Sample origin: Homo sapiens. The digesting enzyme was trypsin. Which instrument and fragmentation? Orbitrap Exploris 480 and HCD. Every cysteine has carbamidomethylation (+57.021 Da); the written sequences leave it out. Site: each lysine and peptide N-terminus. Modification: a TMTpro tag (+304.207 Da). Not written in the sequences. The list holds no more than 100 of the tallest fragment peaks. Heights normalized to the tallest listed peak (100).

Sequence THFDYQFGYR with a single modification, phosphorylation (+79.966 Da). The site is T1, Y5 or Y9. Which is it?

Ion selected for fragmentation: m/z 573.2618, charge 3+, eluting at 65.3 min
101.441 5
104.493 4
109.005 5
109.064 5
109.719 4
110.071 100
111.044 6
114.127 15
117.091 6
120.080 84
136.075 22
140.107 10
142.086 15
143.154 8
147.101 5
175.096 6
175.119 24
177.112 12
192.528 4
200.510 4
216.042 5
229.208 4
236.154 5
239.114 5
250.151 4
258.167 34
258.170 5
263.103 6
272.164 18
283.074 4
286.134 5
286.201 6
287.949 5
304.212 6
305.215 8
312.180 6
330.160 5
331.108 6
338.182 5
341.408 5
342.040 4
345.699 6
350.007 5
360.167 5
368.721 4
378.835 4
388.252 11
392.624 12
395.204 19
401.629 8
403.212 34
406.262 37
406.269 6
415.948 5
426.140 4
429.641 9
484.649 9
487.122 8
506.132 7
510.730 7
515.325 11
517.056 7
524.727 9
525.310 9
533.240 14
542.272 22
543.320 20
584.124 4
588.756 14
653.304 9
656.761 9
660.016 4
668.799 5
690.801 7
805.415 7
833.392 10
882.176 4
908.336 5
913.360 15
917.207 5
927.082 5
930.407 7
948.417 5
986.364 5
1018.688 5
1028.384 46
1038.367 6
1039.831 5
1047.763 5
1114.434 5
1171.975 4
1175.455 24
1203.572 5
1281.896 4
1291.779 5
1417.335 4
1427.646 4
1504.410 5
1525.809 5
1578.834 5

ion(s): b4^2 at 403.212, b1 at 406.262 and y7 at 1028.384 | fits: Y5 | does not fit: T1. The ion evidence from y3 at 395.204, y4 at 542.272 and b6^2 at 588.756 matches a modified Y5 and not a modification on Y9. Y5 is the site: THFDY[Phospho]QFGYR.

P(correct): 0.99
Peaks accounted for: {"y1": 175.119, "y2": 338.182, "y3": 395.204, "y4": 542.272, "y6": 913.360, "y7": 1028.384, "y8": 1175.455, "y9^2": 656.761, "b1": 406.262, "b2": 543.320, "b2^2": 272.164, "b3^2": 345.699, "b4": 805.415, "b4^2": 403.212, "b5^2": 524.727, "b6^2": 588.756, "b8^2": 690.801, "y5-17": 653.304, "b2-18": 525.310, "a2": 515.325, "int(FD)": 263.103, "int(DY[Phospho]Q)": 487.122, "int(FDY[Phospho])": 506.132, "imm H": 110.071, "imm F": 120.080, "imm Y": 136.075, "imm Y(ph)": 216.042, "tag ion": 305.215}